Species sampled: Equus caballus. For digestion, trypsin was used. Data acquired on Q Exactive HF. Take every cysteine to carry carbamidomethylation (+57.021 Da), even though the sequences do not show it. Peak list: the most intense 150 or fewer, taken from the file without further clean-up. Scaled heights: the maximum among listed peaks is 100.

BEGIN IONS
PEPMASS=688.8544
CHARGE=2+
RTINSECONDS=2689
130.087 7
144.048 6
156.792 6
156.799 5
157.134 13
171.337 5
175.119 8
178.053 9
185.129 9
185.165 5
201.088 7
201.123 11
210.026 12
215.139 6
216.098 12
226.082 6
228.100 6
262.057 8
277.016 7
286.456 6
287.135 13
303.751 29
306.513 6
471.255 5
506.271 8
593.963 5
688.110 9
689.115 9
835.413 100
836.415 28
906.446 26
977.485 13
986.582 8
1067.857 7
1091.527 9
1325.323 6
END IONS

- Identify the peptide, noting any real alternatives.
    ALTNAAPMTPSFR, probability 0.99

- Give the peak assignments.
  175.12 is y1 +R; 506.27 is y4 +PSF; 835.41 is y7 +PMT; 906.45 is y8 +A; 977.49 is y9 +A; 1091.53 is y10 +N; 185.13 is b2 +AL; 471.26 is b5 +TNA; 157.13 is a2; 215.14 is internal-LT; 216.10 is internal-TN; 287.14 is internal-TNA; 836.42 is y7 isotope

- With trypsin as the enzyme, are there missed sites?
  No missed sites.

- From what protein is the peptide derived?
  Endonuclease domain containing 1 (ENDOD1, F6RVV9), residues 159 to 171.